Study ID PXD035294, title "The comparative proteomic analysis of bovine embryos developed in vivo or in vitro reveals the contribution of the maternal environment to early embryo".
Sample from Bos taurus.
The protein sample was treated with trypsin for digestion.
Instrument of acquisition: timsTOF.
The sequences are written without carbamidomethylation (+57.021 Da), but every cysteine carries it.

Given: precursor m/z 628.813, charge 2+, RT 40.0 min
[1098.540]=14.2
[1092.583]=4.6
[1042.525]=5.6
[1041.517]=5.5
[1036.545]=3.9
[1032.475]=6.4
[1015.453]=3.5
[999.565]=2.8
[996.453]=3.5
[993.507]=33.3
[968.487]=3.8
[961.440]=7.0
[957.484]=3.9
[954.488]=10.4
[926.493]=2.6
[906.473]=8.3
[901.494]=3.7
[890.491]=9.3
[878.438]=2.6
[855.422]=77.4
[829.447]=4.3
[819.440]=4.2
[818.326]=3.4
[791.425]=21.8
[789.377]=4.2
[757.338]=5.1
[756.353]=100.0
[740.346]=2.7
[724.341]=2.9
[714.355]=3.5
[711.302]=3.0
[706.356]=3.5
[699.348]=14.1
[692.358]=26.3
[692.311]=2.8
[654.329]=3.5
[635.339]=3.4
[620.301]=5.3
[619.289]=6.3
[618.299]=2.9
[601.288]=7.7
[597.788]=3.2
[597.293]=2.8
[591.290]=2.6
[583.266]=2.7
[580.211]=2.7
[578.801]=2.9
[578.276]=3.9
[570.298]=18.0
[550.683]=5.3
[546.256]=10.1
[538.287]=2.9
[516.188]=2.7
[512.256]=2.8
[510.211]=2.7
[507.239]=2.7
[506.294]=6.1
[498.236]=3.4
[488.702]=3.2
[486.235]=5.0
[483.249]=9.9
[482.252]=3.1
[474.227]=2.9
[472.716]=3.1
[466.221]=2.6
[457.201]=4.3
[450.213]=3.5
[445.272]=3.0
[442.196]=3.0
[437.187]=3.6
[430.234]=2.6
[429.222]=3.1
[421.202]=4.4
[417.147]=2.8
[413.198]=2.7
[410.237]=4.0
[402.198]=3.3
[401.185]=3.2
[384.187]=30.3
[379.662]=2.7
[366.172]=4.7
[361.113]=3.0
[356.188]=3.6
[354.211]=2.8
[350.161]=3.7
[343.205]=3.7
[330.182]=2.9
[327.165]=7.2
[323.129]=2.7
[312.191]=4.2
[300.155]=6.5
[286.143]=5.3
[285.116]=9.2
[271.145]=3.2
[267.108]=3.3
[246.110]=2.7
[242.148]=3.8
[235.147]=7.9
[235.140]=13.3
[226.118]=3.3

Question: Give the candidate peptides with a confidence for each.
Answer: GTGSVVGELM[Oxidation]YK
Match probability: 99%

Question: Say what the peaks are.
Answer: y3 at 457.201, y4 at 570.298, y6 at 756.353, y7 at 855.422, y8 at 954.488, y9 at 1041.517, y10 at 1098.540, b5 at 402.198, y4-CH4SO at 506.294, y5-CH4SO at 635.339, y6-CH4SO at 692.358, y7-CH4SO at 791.425, y8-CH4SO at 890.491, y9-H2O++ at 512.256, y11-H2O++ at 591.290, b4-H2O at 285.116, b5-H2O at 384.187, b6-H2O at 483.249, parent-NH3++ at 620.301, internal-GEL at 300.155, y9 isotope at 1042.525
Apparently also in the isolation window: YVSSLTEEISK, charge 2, m/z 628.32; its peaks: y6 at 706.356, y7 at 819.440, y8 at 906.473, y9 at 993.507